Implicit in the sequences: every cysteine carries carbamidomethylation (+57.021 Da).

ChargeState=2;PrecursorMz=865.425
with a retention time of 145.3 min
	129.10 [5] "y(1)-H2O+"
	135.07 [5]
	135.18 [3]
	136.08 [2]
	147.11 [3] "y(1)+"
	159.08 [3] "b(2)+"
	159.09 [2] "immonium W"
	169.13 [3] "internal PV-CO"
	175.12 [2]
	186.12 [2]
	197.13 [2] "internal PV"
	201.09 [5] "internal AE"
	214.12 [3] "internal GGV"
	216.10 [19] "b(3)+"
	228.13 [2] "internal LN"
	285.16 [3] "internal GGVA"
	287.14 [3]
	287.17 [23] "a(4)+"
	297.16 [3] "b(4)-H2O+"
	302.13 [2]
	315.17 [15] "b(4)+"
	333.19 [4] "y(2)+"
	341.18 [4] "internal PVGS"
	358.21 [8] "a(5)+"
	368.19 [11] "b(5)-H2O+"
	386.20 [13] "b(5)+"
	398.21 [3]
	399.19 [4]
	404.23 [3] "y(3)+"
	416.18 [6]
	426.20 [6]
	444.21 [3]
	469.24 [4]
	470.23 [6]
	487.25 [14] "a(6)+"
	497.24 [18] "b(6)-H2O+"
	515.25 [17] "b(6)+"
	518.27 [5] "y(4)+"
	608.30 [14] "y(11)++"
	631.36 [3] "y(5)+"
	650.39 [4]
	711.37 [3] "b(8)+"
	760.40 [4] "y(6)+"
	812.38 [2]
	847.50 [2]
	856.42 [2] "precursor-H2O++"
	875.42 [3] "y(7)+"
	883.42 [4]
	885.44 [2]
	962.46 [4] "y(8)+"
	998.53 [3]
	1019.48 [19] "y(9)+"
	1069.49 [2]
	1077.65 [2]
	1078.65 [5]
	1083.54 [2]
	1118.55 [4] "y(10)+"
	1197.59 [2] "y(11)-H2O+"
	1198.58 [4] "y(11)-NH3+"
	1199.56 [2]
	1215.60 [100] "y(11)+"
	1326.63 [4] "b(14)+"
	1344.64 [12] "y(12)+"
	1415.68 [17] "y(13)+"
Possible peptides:
1. TGGVAEPVGSDELNAWK (99%)
Modifications: none
Theoretical neutral mass: 1728.8319 Da
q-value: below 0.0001
Measured neutral mass: 1728.835 Da
Order taken from the database: T1-G2

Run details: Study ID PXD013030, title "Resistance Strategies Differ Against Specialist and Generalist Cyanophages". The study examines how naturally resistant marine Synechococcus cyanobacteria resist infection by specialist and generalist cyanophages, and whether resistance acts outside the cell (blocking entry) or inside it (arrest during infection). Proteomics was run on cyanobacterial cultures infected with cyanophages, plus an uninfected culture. Experimental condition: organism: Synechococcus; treatment: cyanophage infection. Proteins were cut into peptides with trypsin. Acquisition details: instrument Q Exactive, fragmentation HCD.